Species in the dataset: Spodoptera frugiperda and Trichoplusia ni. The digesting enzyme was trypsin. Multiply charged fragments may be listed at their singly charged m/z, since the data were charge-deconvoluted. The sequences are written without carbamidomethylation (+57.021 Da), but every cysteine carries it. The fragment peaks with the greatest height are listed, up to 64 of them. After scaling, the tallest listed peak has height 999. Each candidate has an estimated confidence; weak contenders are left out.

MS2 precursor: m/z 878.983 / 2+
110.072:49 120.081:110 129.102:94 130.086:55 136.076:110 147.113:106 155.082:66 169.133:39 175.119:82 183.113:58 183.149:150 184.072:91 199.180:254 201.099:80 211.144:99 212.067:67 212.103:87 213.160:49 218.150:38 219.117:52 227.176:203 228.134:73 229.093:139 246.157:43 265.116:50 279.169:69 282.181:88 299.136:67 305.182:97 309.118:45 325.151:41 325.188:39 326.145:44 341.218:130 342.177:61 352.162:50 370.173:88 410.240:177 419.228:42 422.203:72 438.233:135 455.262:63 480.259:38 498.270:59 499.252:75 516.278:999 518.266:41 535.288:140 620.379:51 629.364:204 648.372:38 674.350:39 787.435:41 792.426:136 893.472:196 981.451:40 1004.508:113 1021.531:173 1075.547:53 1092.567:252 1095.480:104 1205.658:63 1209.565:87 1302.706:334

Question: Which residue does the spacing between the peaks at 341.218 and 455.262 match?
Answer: Observed 114.044, residue mass 114.043, matched to asparagine (N).

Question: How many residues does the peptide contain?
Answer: Length: 16 residues.

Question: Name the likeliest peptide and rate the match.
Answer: {"LLNNPLAQTYLPNSAK": "99%"}

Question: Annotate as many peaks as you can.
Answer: y5 516.278 | y12 1302.706 | a2 199.180 | y10 1092.567 | y6 629.364 | b2 227.176 | y8 893.472 | internal PLAQ 410.240 | y9 1021.531 | internal PL-CO 183.149 | b5-NH3 535.288 | internal NN 229.093 | y7 792.426 | b4-NH3 438.233 | b3 341.218 | y9-NH3 1004.508 | Y immonium 136.076 | y1 147.113 | internal PL 211.144 | y3 305.182 | y1-H2O 129.102 | internal PNSA 370.173 | internal PLA 282.181 | internal NP 212.103 | internal NN-CO 201.099 | y5-NH3 499.252 | internal LN 228.134 | internal PNS 299.136 | y11 1205.658 | b4 455.262 | internal LNN 342.177 | y5-H2O 498.270 | y1-NH3 130.086 | y10-NH3 1075.547 | internal TY 265.116 | internal NNP 326.145 | y4 419.228 | internal PLAQTY 674.350 | internal NPL 325.188 | y2 218.150 | b6-NH3 648.372

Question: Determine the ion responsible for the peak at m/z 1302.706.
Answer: Identity of m/z 1302.706: y12 - the last 12 residues (PLAQTYLPNSAK), charge 1+.

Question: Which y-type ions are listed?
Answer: y1, y2, y3, y4, y5, y6, y7, y8, y9, y10, y11 and y12.